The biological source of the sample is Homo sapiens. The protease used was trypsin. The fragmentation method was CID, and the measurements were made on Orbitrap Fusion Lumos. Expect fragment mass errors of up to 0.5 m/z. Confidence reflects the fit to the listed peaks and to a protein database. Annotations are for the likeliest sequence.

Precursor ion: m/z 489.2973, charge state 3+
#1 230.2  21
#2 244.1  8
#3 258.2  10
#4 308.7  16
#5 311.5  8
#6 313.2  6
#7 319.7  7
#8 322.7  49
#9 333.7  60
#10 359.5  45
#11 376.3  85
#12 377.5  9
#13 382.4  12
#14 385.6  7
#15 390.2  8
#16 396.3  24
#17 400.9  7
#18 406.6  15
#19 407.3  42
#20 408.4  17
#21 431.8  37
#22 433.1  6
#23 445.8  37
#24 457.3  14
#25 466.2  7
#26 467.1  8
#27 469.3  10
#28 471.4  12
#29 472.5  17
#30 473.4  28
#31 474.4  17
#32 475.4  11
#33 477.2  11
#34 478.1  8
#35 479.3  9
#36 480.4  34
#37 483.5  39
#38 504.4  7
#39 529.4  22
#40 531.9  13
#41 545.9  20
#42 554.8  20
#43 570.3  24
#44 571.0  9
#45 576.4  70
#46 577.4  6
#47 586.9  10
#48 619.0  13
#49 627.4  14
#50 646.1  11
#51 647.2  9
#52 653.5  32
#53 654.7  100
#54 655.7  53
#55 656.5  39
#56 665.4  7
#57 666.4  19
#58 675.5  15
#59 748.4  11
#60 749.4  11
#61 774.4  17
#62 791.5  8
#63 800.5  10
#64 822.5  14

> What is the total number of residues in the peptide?
A total of 8 residues.

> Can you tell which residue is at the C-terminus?
The residue is lysine (K).

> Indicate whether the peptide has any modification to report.
Yes - a TMT 6/10/11-plex tag on the N-terminus and a TMT 6/10/11-plex tag on K8.

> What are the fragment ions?
m/z 376.3: y1
m/z 576.4: y3
m/z 322.7: b3++
m/z 483.5: parent-H2O+++
m/z 445.8: b5++
m/z 480.4: b6-H2O++
m/z 396.3: b4++
m/z 545.9: b7++
m/z 675.5: y4
m/z 822.5: y5
m/z 627.4: b3-NH3
m/z 471.4: y2-H2O
m/z 258.2: b2++
m/z 377.5: y1 M+1
m/z 791.5: b4
m/z 577.4: y3 M+1

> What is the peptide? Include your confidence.
(tmt)-REEFVSIK(tmt) (secure)